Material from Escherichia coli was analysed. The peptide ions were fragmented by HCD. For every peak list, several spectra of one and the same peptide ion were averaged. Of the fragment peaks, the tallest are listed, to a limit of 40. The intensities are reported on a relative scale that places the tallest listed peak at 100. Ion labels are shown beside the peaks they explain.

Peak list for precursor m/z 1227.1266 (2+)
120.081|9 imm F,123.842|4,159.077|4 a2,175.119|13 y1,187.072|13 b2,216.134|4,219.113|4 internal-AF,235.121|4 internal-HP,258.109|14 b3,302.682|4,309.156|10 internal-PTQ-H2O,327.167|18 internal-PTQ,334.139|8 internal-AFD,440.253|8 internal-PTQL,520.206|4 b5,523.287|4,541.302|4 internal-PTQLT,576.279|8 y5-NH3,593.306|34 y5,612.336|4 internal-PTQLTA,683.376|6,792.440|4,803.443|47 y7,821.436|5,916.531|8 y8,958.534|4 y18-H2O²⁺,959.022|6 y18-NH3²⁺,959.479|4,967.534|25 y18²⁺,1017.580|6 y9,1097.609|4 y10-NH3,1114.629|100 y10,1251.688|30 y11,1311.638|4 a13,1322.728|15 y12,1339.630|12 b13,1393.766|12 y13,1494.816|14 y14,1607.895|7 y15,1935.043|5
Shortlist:
  GEAFDPTQLTAAHPTLPIPSYAR (prob. 99%)
PTMs: none; Chemical formula: C111H169N29O34; Theoretical neutral mass: 2452.2387 Da; Bond coverage: 14 of 22; Species: Escherichia coli; Order taken from the database: G1-E2, F4-D5, P6-Q8, P17-I18, P19-A22